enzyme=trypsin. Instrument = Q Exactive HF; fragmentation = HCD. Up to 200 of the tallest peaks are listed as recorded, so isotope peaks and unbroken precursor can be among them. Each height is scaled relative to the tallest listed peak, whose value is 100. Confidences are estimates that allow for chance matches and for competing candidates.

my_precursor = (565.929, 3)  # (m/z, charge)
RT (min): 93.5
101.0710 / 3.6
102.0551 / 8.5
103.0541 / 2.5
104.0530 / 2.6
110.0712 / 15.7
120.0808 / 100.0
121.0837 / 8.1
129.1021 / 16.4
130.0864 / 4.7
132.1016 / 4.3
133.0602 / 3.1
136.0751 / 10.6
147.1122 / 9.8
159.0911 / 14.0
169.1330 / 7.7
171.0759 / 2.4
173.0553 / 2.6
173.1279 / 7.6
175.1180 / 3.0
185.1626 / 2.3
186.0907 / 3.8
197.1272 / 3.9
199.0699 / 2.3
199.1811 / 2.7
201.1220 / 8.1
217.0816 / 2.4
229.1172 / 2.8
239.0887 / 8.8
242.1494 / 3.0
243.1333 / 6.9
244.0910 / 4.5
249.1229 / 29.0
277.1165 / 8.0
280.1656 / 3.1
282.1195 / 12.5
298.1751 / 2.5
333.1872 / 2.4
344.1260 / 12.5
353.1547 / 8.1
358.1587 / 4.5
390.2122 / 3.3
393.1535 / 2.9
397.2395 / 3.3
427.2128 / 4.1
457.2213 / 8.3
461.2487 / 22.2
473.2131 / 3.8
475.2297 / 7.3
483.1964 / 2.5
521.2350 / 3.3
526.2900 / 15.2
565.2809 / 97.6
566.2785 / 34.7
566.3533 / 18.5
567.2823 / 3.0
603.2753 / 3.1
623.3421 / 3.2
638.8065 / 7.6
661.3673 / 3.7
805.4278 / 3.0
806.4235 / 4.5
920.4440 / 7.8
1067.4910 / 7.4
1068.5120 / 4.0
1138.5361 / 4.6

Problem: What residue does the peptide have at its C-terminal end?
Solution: Lysine, i.e. K.

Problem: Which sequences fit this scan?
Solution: FESGHAFDGSSIAGWK
ID confidence: 99%

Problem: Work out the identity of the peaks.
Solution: 102.0551 [immonium E], 110.0712 [immonium H], 120.0808 [immonium F], 121.0837 [immonium F+i], 129.1021 [y1-H2O], 130.0864 [y1-NH3], 147.1122 [y1], 159.0911 [immonium W], 173.0553 [int. DG], 173.1279 [int. SI-CO], 199.0699 [int. ES-H2O], 201.1220 [int. SI], 217.0816 [int. ES], 242.1494 [int. IAG], 249.1229 [a2], 277.1165 [b2], 282.1195 [int. SGH], 333.1872 [y2], 353.1547 [int. SGHA], 390.2122 [y3], 461.2487 [y4], 661.3673 [y6], 805.4278 [y8], 920.4440 [y9], 1138.5361 [y11]

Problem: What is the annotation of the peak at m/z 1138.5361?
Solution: You are looking at y11 at m/z 1138.5361, which corresponds to the last 11 residues (AFDGSSIAGWK), charge 1+.